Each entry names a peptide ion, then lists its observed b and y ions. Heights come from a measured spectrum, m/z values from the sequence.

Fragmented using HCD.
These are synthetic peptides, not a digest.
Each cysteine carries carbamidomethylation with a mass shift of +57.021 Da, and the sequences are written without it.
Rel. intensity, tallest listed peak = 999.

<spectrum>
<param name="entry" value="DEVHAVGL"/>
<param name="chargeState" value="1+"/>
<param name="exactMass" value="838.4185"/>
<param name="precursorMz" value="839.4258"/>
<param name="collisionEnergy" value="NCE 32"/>
<mz>189.123 245.077 344.145 481.204 496.288 552.241 595.356 651.310 708.331</mz>
<intensity>10 70 20 739 180 999 40 340 80</intensity>
<annotation>"y2" "b2" "b3" "b4" "y5" "b5" "y6" "b6" "b7"</annotation>
</spectrum>

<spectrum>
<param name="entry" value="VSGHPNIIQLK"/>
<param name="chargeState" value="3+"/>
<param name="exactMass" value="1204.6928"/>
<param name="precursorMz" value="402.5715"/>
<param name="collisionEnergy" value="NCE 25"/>
<mz>147.113 187.108 260.197 353.188 381.188 388.255 413.263 481.793 501.340 510.303 553.819 614.424 728.466 825.519</mz>
<intensity>50 30 50 30 20 30 90 130 40 80 999 20 40 420</intensity>
<annotation>"y1" "b2" "y2" "b7++" "b4" "y3" "y7++" "y8++" "y4" "y9++" "y10++" "y5" "y6" "y7"</annotation>
</spectrum>

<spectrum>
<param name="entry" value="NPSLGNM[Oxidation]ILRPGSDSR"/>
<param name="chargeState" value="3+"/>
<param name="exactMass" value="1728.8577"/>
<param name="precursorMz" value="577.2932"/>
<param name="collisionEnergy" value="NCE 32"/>
<mz>175.119 212.103 262.151 299.135 309.646 377.178 387.696 444.238 469.241 500.780 574.298 618.284 631.320 659.830 716.372 759.888 808.415</mz>
<intensity>40 230 999 50 20 30 130 130 10 140 100 180 140 919 539 480 50</intensity>
<annotation>"y1" "b2" "y2" "b3" "y6++" "y3" "y7++" "y8++" "b5" "y9++" "y10++" "y6" "y11++" "y12++" "y13++" "y14++" "y15++"</annotation>
</spectrum>

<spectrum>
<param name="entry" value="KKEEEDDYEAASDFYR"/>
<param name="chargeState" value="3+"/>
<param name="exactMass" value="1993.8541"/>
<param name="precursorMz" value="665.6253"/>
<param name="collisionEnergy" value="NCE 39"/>
<mz>129.102 175.119 257.197 338.182 386.240 437.693 485.251 515.282 600.278 644.325 687.310 758.347 759.352 829.384 874.379 958.427</mz>
<intensity>340 699 80 130 90 120 999 80 250 110 859 699 320 799 340 250</intensity>
<annotation>"b2++" "y1" "b2" "y2" "b3" "b7++" "y3" "b4" "y4" "b5" "y5" "y6" "b6" "y7" "b7" "y8"</annotation>
</spectrum>

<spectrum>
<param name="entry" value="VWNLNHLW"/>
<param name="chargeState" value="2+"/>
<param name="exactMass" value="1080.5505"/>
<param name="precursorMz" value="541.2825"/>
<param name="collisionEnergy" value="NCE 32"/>
<mz>205.097 286.155 318.181 400.198 455.240 491.748 513.282 569.283 682.367 764.384 796.410 877.468 982.489</mz>
<intensity>220 529 90 100 270 50 20 210 190 90 999 70 280</intensity>
<annotation>"y1" "b2" "y2" "b3" "y3" "y7++" "b4" "y4" "y5" "b6" "y6" "b7" "y7"</annotation>
</spectrum>

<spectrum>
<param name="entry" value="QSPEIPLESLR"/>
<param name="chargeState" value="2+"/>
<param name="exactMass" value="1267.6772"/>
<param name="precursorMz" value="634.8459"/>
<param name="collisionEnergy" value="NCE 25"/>
<mz>216.098 357.711 375.235 414.253 442.193 504.278 527.301 555.277 570.817 714.414 827.499 956.541 1053.594 1140.626</mz>
<intensity>140 50 30 20 20 10 639 50 40 999 80 40 470 20</intensity>
<annotation>"b2" "y6++" "y3" "y7++" "b4" "y4" "y9++" "b5" "y10++" "y6" "y7" "y8" "y9" "y10"</annotation>
</spectrum>

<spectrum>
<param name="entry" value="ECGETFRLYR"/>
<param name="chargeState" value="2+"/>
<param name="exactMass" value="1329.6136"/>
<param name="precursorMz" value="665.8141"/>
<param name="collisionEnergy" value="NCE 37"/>
<mz>175.119 290.081 338.182 347.102 377.722 428.245 451.266 476.145 492.767 521.277 601.293 607.367 754.436 855.484 880.362 993.446 1041.548 1156.509</mz>
<intensity>999 180 270 180 90 360 340 30 30 160 659 20 20 30 110 60 50 110</intensity>
<annotation>"y1" "b2" "y2" "b3" "y5++" "y6++" "y3" "b4" "y7++" "y8++" "y9++" "y4" "y5" "y6" "b7" "b8" "y8" "b9"</annotation>
</spectrum>

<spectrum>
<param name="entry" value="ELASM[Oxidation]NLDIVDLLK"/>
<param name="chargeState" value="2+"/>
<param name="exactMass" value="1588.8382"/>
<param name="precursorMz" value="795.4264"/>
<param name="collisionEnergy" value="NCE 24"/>
<mz>147.113 243.134 260.197 314.171 373.281 401.203 488.308 548.238 587.376 595.328 638.844 662.281 674.363 700.460 730.905 775.365 815.487 890.392 928.571 1003.477 1042.614 1102.545 1189.650 1217.572 1276.682 1330.656 1347.719 1443.740</mz>
<intensity>290 430 300 210 180 70 589 70 470 260 539 50 749 290 90 80 999 50 370 50 799 60 320 40 569 40 320 20</intensity>
<annotation>"y1" "b2" "y2" "b3" "y3" "b4" "y4" "b5" "y5" "y10++" "y11++" "b6" "y12++" "y6" "y13++" "b7" "y7" "b8" "y8" "b9" "y9" "b10" "y10" "b11" "y11" "b12" "y12" "b13"</annotation>
</spectrum>